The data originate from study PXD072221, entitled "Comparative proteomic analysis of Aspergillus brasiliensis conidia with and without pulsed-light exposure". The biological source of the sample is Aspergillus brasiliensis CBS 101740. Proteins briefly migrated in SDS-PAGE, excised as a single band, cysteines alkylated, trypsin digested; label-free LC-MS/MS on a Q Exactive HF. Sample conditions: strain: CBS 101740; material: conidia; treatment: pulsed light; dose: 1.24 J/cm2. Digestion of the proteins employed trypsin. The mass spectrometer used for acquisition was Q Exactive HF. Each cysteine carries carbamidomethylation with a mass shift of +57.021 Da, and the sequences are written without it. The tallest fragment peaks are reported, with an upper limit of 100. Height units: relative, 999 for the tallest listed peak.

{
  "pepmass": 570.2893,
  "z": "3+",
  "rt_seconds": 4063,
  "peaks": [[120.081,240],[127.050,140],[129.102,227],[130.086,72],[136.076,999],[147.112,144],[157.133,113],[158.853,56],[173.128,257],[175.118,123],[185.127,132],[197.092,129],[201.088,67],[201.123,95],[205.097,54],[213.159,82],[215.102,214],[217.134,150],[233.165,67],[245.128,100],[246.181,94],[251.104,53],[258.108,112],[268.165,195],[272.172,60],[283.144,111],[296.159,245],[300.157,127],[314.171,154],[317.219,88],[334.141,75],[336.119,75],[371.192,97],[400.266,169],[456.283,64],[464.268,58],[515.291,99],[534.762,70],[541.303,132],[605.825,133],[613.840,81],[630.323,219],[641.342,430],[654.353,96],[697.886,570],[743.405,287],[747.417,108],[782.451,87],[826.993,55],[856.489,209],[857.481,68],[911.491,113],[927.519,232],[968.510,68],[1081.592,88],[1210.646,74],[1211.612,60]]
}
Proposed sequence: GDYFGELALLDDKPR - very high
Modified residues: none | Chemical formula: C77H117N19O25 | Theoretical neutral mass: 1707.8468 Da | Mass error: -0.4 ppm | Matched intensity: 42% | Backbone bonds with an ion: 10 of 14 | Protein: cAMP-dependent protein kinase regulatory subunit (ASPBRDRAFT_43348, A0A1L9UJU7) | Position in protein: 354-368 | Taxon: Aspergillus brasiliensis | Measured neutral mass: 1707.846 Da
Explained peaks: imm F (120.081), imm Y (136.076), y1 (175.118), y2 (272.172), internal ELA-H2O (296.159), internal GEL (300.157), internal ELA (314.171), internal FGE (334.141), b3 (336.119), internal GELA (371.192), y3 (400.266), y8²⁺ (464.268), y4 (515.291), y11²⁺ (613.840), y5 (630.323), y6 (743.405), y7 (856.489), y8 (927.519)